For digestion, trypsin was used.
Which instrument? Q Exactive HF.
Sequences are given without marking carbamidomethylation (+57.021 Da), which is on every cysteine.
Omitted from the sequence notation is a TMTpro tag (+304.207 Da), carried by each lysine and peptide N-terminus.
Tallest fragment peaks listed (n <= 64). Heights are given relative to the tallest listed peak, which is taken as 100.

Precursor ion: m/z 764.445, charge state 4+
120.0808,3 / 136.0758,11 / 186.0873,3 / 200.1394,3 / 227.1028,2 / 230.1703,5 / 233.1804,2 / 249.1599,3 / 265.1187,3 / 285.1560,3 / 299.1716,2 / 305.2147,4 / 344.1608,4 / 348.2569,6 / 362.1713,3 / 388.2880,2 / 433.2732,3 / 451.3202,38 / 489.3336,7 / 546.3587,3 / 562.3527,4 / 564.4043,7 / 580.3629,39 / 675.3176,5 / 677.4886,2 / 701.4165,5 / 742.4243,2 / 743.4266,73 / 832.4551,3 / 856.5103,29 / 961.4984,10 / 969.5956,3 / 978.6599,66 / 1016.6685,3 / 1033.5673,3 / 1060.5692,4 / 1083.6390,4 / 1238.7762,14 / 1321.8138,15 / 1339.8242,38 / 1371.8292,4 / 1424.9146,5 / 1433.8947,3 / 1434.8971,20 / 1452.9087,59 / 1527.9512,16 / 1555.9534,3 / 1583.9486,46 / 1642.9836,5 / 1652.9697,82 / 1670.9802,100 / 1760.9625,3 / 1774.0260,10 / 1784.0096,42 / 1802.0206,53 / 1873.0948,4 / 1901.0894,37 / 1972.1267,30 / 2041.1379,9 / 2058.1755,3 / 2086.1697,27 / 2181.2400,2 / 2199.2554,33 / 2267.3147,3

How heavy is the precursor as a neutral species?
Multiplying (m/z − 1.00728) by 4 gives a neutral mass of 3053.751 Da.

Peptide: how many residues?
18 residues in total.

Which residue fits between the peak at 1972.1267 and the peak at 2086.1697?
Observed 114.0430, residue mass 114.0429, matched to asparagine (N).

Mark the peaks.
136.0758 -> imm Y | 186.0873 -> internal AN | 265.1187 -> internal YT | 285.1560 -> internal VAN | 299.1716 -> internal ANL | 305.2147 -> whole tag | 344.1608 -> internal PYT-18 | 362.1713 -> internal PYT | 433.2732 -> b1 | 451.3202 -> y1 | 546.3587 -> b2 | 562.3527 -> y2-18 | 580.3629 -> y2 | 743.4266 -> y3 | 856.5103 -> y4 | 969.5956 -> y5 | 978.6599 -> b3 | 1083.6390 -> y6 | 1238.7762 -> b5 | 1321.8138 -> b6-18 | 1339.8242 -> b6 | 1424.9146 -> a7 | 1434.8971 -> b7-18 | 1452.9087 -> b7 | 1555.9534 -> a8 | 1583.9486 -> b8 | 1642.9836 -> a9 | 1652.9697 -> b9-18 | 1670.9802 -> b9 | 1774.0260 -> a10 | 1784.0096 -> b10-18 | 1802.0206 -> b10 | 1873.0948 -> a11 | 1901.0894 -> b11 | 1972.1267 -> b12 | 2058.1755 -> a13 | 2086.1697 -> b13 | 2181.2400 -> b14-18 | 2199.2554 -> b14

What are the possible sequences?
QIKPYTLMSMVANLLYEK [almost certain, 99%]

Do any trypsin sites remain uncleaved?
No.

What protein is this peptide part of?
Proteasome subunit beta type-3 (Psmb3, P40112), residues 81 to 98 (not unique: other genes encoding it, 1).

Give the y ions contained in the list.
y1, y2, y3, y4, y5 and y6.